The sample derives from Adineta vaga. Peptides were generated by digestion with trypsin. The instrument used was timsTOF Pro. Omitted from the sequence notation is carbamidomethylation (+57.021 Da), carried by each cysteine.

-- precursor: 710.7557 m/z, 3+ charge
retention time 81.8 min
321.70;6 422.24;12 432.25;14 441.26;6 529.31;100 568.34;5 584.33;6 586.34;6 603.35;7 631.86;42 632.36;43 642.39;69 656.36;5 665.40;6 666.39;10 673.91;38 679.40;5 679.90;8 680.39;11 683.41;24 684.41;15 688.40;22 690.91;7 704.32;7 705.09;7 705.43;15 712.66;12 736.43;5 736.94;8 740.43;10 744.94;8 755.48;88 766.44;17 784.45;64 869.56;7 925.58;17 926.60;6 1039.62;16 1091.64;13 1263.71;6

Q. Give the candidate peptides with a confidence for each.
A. KGGVELVTPPLNGLILPGVTR (0.99)

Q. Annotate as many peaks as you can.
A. y_5 at 529.31; y_7 at 755.48; y_6 at 642.39; b_8 at 784.45; b_13(2+) M+1 at 632.36; b_13(2+) at 631.86; y_13(2+) at 673.91; b_7 at 683.41; b_14(2+) at 688.40; y_9 at 925.58; b_8-H2O at 766.44; y_10 at 1039.62; prec-NH3(3+) M+1 at 705.43; y_4 at 432.25; b_11 at 1091.64; int PPLN at 422.24; b_14-H2O(2+) M+1 at 679.90; b_15-NH3(2+) M+1 at 736.94; b_15(2+) at 744.94; b_12(2+) at 603.35; prec-NH3(3+) at 705.09; b_7-H2O at 665.40; b_6 at 584.33; y_6(2+) at 321.70; b_9(2+) at 441.26; b_15-NH3(2+) at 736.43; b_14-H2O(2+) at 679.40; y_11-NH3(2+) at 568.34